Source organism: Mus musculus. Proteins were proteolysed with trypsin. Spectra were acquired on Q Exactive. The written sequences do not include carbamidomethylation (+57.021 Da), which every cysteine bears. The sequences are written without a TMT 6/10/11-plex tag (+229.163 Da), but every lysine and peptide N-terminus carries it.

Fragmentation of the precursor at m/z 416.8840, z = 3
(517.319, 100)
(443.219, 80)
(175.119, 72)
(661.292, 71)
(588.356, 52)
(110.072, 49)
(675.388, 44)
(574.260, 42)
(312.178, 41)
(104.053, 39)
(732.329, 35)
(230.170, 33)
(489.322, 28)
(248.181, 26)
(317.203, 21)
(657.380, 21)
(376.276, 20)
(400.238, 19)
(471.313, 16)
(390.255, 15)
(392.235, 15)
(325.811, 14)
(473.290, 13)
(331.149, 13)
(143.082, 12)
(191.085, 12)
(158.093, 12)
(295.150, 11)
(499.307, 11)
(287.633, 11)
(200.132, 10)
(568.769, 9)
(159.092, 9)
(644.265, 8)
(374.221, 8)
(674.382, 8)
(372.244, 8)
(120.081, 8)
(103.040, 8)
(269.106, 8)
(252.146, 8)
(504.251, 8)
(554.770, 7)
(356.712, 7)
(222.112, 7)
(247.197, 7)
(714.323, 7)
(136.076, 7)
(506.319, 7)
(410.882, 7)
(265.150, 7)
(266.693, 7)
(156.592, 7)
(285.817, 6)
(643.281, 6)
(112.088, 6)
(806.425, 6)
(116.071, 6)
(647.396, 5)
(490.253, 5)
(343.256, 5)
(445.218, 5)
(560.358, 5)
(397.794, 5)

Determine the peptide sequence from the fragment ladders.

Precursor m/z 416.8840 at 3+ works out to 1247.630 Da neutral mass.

y ladder as read from the C-terminus, with water plus a proton (19.018) as the base:
y1 175.119: +156.101 = R
y2 312.178: +137.059 = H
y3 443.219: +131.041 = M
y4 574.260: +131.041 = M
y5 661.292: +87.032 = S
y6 732.329: +71.037 = A
End of the y ladder to MH+: 516.31 = perhaps M + R, or T + W, after taking off the terminal +229.16 (order unknown)

b series, N-terminal end first, starting from the mass of a proton (1.007):
b1 317.203: +316.196 = S with the terminal +229.16
b3 517.319: +200.116 = perhaps L/I + S, or T + V (order unknown)
b4 588.356: +71.037 = A
b5 675.388: +87.032 = S
b6 806.425: +131.037 = M
Mass difference, last b ion to MH+ minus H2O: 424.20 = unidentified residues

That gives S[gap 200.116]ASMMHR; these steps do not settle the rest.

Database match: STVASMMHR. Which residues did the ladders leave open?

The gap of 200.116 is TV, calculated 200.116.
Peptide mass: 1247.632 Da (calculated).

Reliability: confident
Peaks accounted for: 517.319 is b3, 443.219 is y3, 175.119 is y1, 661.292 is y5, 588.356 is b4, 110.072 is imm. H, 675.388 is b5, 574.260 is y4, 312.178 is y2, 104.053 is imm. M, 732.329 is y6, 230.170 is cleaved tag, 489.322 is a3, 317.203 is b1, 657.380 is b5-18, 400.238 is b2-18, 390.255 is a2, 331.149 is y5^2, 158.093 is y1-17, 295.150 is y2-17, 499.307 is b3-18, 287.633 is y4^2, 644.265 is y5-17, 269.106 is int MH, 222.112 is y3^2, 714.323 is y6-18, 410.882 is precursor-18^3, 156.592 is y2^2, 643.281 is y5-18, 112.088 is imm. R-17, 806.425 is b6, 647.396 is a5, 560.358 is a4